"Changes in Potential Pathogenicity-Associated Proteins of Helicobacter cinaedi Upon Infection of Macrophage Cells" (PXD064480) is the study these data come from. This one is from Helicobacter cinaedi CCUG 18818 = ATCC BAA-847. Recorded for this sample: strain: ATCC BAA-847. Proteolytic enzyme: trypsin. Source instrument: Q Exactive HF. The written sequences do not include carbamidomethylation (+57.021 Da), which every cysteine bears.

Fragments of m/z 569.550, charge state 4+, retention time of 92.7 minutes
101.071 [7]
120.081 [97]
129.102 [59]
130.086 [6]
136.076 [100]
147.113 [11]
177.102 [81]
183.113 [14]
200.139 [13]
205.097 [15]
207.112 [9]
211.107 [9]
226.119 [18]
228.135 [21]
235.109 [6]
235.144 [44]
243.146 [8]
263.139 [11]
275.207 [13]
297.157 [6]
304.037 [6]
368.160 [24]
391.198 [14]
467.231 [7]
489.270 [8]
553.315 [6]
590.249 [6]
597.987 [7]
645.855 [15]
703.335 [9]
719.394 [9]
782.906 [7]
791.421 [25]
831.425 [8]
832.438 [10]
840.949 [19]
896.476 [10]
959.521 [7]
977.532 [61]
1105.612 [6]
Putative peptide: GFYVQVGSFANKPSEEFLKK (prob. 0.99)
Chemical formula: C107H159N25O30
Monoisotopic mass: 2274.1685 Da
Intensity explained: 88%
Bond coverage: 11 of 19
Measured neutral mass: 2274.171 Da
Annotation:
101.071,immonium Q
120.081,immonium F
129.102,y1-H2O
130.086,y1-NH3
136.076,immonium Y
147.113,y1
177.102,a2
200.139,int(VQ-CO)
205.097,b2
207.112,int(SF-CO)
228.135,int(VQ)
235.109,int(SF)
235.144,int(YV-CO)
243.146,int(NK)
263.139,int(YV)
275.207,y2
368.160,b3
391.198,int(YVQ)
467.231,b4
489.270,y8++
553.315,y9++
590.249,int(PSEEF)
645.855,y11++
719.394,y12++
782.906,y14-NH3++
791.421,y14++
832.438,y15-NH3++
840.949,y15++
959.521,y8-H2O
977.532,y8